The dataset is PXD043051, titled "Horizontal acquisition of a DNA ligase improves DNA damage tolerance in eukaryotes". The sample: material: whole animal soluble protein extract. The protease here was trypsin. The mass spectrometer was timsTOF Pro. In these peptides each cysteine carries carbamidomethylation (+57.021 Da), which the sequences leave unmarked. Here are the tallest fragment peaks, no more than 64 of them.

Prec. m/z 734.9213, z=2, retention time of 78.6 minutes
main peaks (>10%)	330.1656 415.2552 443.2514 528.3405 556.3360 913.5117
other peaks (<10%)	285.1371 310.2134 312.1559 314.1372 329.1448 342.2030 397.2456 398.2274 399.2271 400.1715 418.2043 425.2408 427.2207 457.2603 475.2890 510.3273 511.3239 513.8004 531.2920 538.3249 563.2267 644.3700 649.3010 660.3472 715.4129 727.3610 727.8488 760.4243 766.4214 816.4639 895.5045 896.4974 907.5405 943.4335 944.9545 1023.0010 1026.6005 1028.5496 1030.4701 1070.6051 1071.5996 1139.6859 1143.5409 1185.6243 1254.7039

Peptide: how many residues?
14 amino acid residues.

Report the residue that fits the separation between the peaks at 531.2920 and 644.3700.
That is a gap of 113.0780, so it matches leucine or isoleucine (L/I) (residue mass 113.0841).

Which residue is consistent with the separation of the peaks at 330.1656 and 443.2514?
That is a gap of 113.0858, so it matches leucine or isoleucine (L/I) (residue mass 113.0841).

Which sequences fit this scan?
* LTDLIPTAILGGER (99%)

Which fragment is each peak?
b(3)-H2O 312.1559, b(3) 330.1656, int(DLI) 342.2030, a(4) 415.2552, y(4) 418.2043, b(4)-H2O 425.2408, b(4) 443.2514, y(9)^2 457.2603, y(10)^2 513.8004, a(5) 528.3405, y(5) 531.2920, b(5)-H2O 538.3249, b(5) 556.3360, y(6) 644.3700, y(7) 715.4129, y(8) 816.4639, y(9)-H2O 895.5045, y(9)-NH3 896.4974, y(9) 913.5117, y(10) 1026.6005, y(11) 1139.6859, y(12) 1254.7039

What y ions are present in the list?
y4, y5, y6, y7, y8, y9, y10, y11 and y12.

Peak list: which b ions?
b3, b4 and b5.

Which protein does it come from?
RNA helicase (XAT740_LOCUS28203, A0A815CQX4, Adineta ricciae), residues 125 to 138; the same sequence is also encoded elsewhere (other genes: 11).